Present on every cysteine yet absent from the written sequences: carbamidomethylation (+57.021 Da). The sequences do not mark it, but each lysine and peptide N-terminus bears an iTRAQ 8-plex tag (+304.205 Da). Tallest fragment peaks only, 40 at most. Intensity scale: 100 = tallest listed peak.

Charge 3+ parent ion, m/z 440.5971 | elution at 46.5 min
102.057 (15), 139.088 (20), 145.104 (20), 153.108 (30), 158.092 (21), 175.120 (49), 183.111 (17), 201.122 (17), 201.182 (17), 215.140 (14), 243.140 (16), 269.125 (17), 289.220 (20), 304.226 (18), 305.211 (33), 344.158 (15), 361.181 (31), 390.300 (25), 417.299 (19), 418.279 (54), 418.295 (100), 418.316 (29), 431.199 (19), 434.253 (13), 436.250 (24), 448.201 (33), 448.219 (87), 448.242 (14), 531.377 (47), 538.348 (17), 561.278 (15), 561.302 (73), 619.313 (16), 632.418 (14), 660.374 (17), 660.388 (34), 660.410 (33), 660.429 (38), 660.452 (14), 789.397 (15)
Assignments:
175.12  y(1)
361.18  y(3)
448.22  y(4)
561.30  y(5)
660.37  y(6)
789.40  y(7)
418.30  b(1)
531.38  b(2)
660.43  b(3)
158.09  y(1)-NH3
344.16  y(3)-NH3
390.30  a(1)
632.42  a(3)
102.06  immonium E
Sequence: LLEVLSGER
Reliability: uncertain, 50%
Also possible: LLEVISGER [uncertain, 50%]
Mass alone cannot separate the I and L versions.
Neutral mass: 1318.769 Da

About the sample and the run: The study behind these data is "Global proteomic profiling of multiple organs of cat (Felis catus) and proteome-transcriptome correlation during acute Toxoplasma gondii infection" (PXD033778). Sample source (organism): Felis catus. Experimental condition: time: 7 days post-infection. The sample was digested using trypsin. Instrument used: TripleTOF 5600.